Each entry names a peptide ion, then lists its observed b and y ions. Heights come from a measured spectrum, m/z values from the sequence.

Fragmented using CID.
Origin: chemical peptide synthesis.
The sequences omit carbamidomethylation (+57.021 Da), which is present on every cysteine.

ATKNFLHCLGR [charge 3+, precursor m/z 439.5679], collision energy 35
1) 173.092=11.5 "b2"
2) 175.119=5.2 "y1"
3) 208.119=2.1 "b4^2+"
4) 232.140=6.2 "y2"
5) 253.131=3.1 "y4^2+"
6) 301.187=3.1 "b3"
7) 321.661=51.0 "y5^2+"
8) 338.195=5.2 "b6^2+"
9) 345.224=20.8 "y3"
10) 378.203=11.5 "y6^2+"
11) 406.724=38.5 "b7^2+"
12) 415.230=11.5 "b4"
13) 451.737=10.4 "y7^2+"
14) 486.740=7.3 "b8^2+"
15) 505.255=76.0 "y4"
16) 508.758=100.0 "y8^2+"
17) 543.282=5.2 "b9^2+"
18) 562.298=9.4 "b5"
19) 571.792=5.2 "b10^2+"
20) 572.806=100.0 "y9^2+"
21) 623.330=29.2 "y10^2+"
22) 642.314=35.4 "y5"
23) 675.382=14.6 "b6"
24) 755.398=4.2 "y6"
25) 812.441=2.1 "b7"
26) 902.466=2.1 "y7"
27) 1016.509=2.1 "y8"

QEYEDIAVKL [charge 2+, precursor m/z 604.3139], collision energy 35
1) 258.108=9.0 "b2"
2) 260.197=100.0 "y2"
3) 359.265=16.0 "y3"
4) 394.232=1.0 "y7^2+"
5) 421.172=6.0 "b3"
6) 430.302=63.0 "y4"
7) 475.763=18.0 "y8^2+"
8) 538.767=22.0 "b9^2+"
9) 543.386=21.0 "y5"
10) 550.214=3.0 "b4"
11) 658.413=25.0 "y6"
12) 665.241=5.0 "b5"
13) 778.325=7.0 "b6"
14) 787.456=15.0 "y7"
15) 849.362=6.0 "b7"
16) 948.431=46.0 "b8"
17) 950.519=33.0 "y8"
18) 1076.526=3.0 "b9"
19) 1079.562=1.0 "y9"

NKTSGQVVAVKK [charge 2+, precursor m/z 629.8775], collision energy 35
1) 243.145=28.6 "b2"
2) 275.208=14.3 "y2"
3) 308.656=4.8 "b6^2+"
4) 344.193=19.0 "b3"
5) 358.190=4.8 "b7^2+"
6) 374.276=9.5 "y3"
7) 386.258=7.1 "y7^2+"
8) 407.725=21.4 "b8^2+"
9) 414.769=4.8 "y8^2+"
10) 431.225=7.1 "b4"
11) 443.243=9.5 "b9^2+"
12) 445.313=23.8 "y4"
13) 458.285=11.9 "y9^2+"
14) 488.246=9.5 "b5"
15) 492.777=4.8 "b10^2+"
16) 508.809=33.3 "y10^2+"
17) 544.382=28.6 "y5"
18) 556.825=14.3 "b11^2+"
19) 572.856=19.0 "y11^2+"
20) 616.305=9.5 "b6"
21) 643.450=7.1 "y6"
22) 715.373=9.5 "b7"
23) 771.509=9.5 "y7"
24) 814.442=19.0 "b8"
25) 828.530=21.4 "y8"
26) 885.479=16.7 "b9"
27) 915.562=59.5 "y9"
28) 984.547=45.2 "b10"
29) 1016.610=100.0 "y10"
30) 1112.642=26.2 "b11"

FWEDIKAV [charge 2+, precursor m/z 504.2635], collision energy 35
1) 189.123=5.0 "y2"
2) 317.218=9.0 "y3"
3) 334.155=59.0 "b2"
4) 410.205=2.0 "b6^2+"
5) 430.302=18.0 "y4"
6) 445.724=21.0 "b7^2+"
7) 463.198=9.0 "b3"
8) 545.329=20.0 "y5"
9) 578.225=8.0 "b4"
10) 674.372=100.0 "y6"
11) 691.309=12.0 "b5"
12) 819.404=7.0 "b6"
13) 860.451=7.0 "y7"
14) 890.441=13.0 "b7"

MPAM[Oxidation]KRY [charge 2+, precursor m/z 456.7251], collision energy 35
1) 229.101=6.1 "b2"
2) 300.138=6.1 "b3"
3) 338.182=4.1 "y2"
4) 342.679=22.4 "y5^2+"
5) 366.188=16.3 "b6^2+"
6) 391.205=100.0 "y6^2+"
7) 447.173=57.1 "b4"
8) 466.277=6.1 "y3"
9) 575.268=4.1 "b5"
10) 613.313=6.1 "y4"
11) 684.350=18.4 "y5"
12) 781.403=26.5 "y6"

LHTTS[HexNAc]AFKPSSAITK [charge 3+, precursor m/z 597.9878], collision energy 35
1) 248.160=2.0 "y2"
2) 251.150=25.0 "b2"
3) 352.198=10.0 "b3"
4) 416.250=2.0 "y8^2+"
5) 432.282=2.0 "y4"
6) 489.785=1.0 "y9^2+"
7) 519.314=4.0 "y5"
8) 545.282=2.0 "b8^2+"
9) 670.359=29.0 "y11^2+"
10) 703.398=27.0 "y7"
11) 720.883=7.0 "y12^2+"
12) 743.357=1.0 "b5"
13) 771.406=100.0 "y13^2+"
14) 772.901=22.0 "b13^2+"
15) 814.394=2.0 "b6"
16) 823.425=2.0 "b14^2+"
17) 831.493=2.0 "y8"
18) 839.936=4.0 "y14^2+"
19) 978.562=2.0 "y9"
20) 1049.599=1.0 "y10"
21) 1339.710=4.0 "y11"

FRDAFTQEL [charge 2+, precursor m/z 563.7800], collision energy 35
1) 261.145=9.0 "y2"
2) 304.177=5.0 "b2"
3) 389.203=7.0 "y3"
4) 419.204=2.0 "b3"
5) 433.711=9.0 "b7^2+"
6) 490.251=32.0 "y4"
7) 498.233=100.0 "b8^2+"
8) 637.309=43.0 "b5"
9) 738.357=24.0 "b6"
10) 823.383=4.0 "y7"
11) 866.416=49.0 "b7"
12) 995.458=17.0 "b8"

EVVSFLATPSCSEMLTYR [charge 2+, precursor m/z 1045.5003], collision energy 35
1) 439.230=4.0 "y3"
2) 552.314=2.0 "y4"
3) 562.287=2.0 "b5"
4) 675.371=5.0 "b6"
5) 683.354=3.0 "y5"
6) 746.408=7.0 "b7"
7) 812.397=2.0 "y6"
8) 838.395=1.0 "y14^2+"
9) 847.456=13.0 "b8"
10) 881.911=2.0 "y15^2+"
11) 899.429=2.0 "y7"
12) 931.445=2.0 "y16^2+"
13) 1059.460=1.0 "y8"
14) 1146.492=4.0 "y9"
15) 1243.545=100.0 "y10"
16) 1344.592=38.0 "y11"
17) 1415.629=19.0 "y12"
18) 1528.713=7.0 "y13"
19) 1651.771=2.0 "b15"

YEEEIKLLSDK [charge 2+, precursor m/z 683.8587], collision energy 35
1) 262.140=9.0 "y2"
2) 288.174=2.0 "y5^2+"
3) 293.113=46.0 "b2"
4) 349.172=40.0 "y3"
5) 352.221=3.0 "y6^2+"
6) 396.692=2.0 "b6^2+"
7) 408.763=16.0 "y7^2+"
8) 422.156=16.0 "b3"
9) 453.234=6.0 "b7^2+"
10) 462.256=31.0 "y4"
11) 473.284=6.0 "y8^2+"
12) 509.776=5.0 "b8^2+"
13) 537.806=93.0 "y9^2+"
14) 551.198=38.0 "b4"
15) 553.292=10.0 "b9^2+"
16) 575.340=63.0 "y5"
17) 602.327=37.0 "y10^2+"
18) 610.806=13.0 "b10^2+"
19) 664.282=18.0 "b5"
20) 703.435=72.0 "y6"
21) 792.377=9.0 "b6"
22) 816.519=64.0 "y7"
23) 905.461=28.0 "b7"
24) 945.562=54.0 "y8"
25) 1018.546=37.0 "b8"
26) 1074.604=100.0 "y9"
27) 1105.578=13.0 "b9"
28) 1203.647=11.0 "y10"
29) 1220.604=44.0 "b10"

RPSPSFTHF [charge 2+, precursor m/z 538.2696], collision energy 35
1) 166.086=4.0 "y1"
2) 254.161=7.0 "b2"
3) 263.143=6.0 "b5^2+"
4) 276.134=1.0 "y4^2+"
5) 303.145=23.0 "y2"
6) 341.193=2.0 "b3"
7) 368.177=4.0 "y6^2+"
8) 387.201=5.0 "b7^2+"
9) 404.193=8.0 "y3"
10) 411.693=2.0 "y7^2+"
11) 438.246=3.0 "b4"
12) 455.730=95.0 "b8^2+"
13) 460.219=3.0 "y8^2+"
14) 525.278=3.0 "b5"
15) 551.261=1.0 "y4"
16) 672.346=20.0 "b6"
17) 735.346=4.0 "y6"
18) 773.394=100.0 "b7"
19) 822.378=4.0 "y7"
20) 910.453=9.0 "b8"
21) 919.431=7.0 "y8"

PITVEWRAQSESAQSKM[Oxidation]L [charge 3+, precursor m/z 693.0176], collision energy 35
1) 211.144=2.0 "b2"
2) 279.137=2.0 "y2"
3) 312.192=3.0 "b3"
4) 411.260=1.0 "b4"
5) 441.745=2.0 "b7^2+"
6) 455.221=1.0 "y8^2+"
7) 477.264=1.0 "b8^2+"
8) 494.264=4.0 "y4"
9) 540.303=5.0 "b5"
10) 541.293=5.0 "b9^2+"
11) 562.766=6.0 "y10^2+"
12) 584.809=4.0 "b10^2+"
13) 598.285=3.0 "y11^2+"
14) 622.323=6.0 "y5"
15) 649.330=22.0 "b11^2+"
16) 676.335=18.0 "y12^2+"
17) 726.382=3.0 "b6"
18) 728.365=3.0 "b13^2+"
19) 769.375=20.0 "y13^2+"
20) 780.392=5.0 "y7"
21) 792.394=4.0 "b14^2+"
22) 833.896=18.0 "y14^2+"
23) 835.910=3.0 "b15^2+"
24) 882.483=4.0 "b7"
25) 883.431=15.0 "y15^2+"
26) 899.958=8.0 "b16^2+"
27) 909.435=5.0 "y8"
28) 933.954=100.0 "y16^2+"
29) 953.520=1.0 "b8"
30) 973.475=7.0 "b17^2+"
31) 990.496=7.0 "y17^2+"
32) 996.467=3.0 "y9"
33) 1081.579=1.0 "b9"
34) 1124.525=2.0 "y10"

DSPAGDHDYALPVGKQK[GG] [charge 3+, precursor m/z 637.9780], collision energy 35
1) 261.156=2.0 "y1"
2) 371.156=1.0 "b4"
3) 385.730=100.0 "y6^2+"
4) 389.214=1.0 "y2"
5) 442.272=7.0 "y7^2+"
6) 515.199=7.0 "b10^2+"
7) 517.309=4.0 "y3"
8) 559.322=1.0 "y9^2+"
9) 571.741=59.0 "b11^2+"
10) 574.331=30.0 "y4"
11) 616.835=1.0 "y10^2+"
12) 620.267=15.0 "b12^2+"
13) 669.802=9.0 "b13^2+"
14) 673.399=12.0 "y5"
15) 698.312=2.0 "b14^2+"
16) 762.360=1.0 "b15^2+"
17) 770.452=68.0 "y6"
18) 771.389=28.0 "y13^2+"
19) 826.389=3.0 "b16^2+"
20) 855.434=8.0 "y15^2+"
21) 883.536=1.0 "y7"
22) 1029.391=10.0 "b10"
23) 1142.475=35.0 "b11"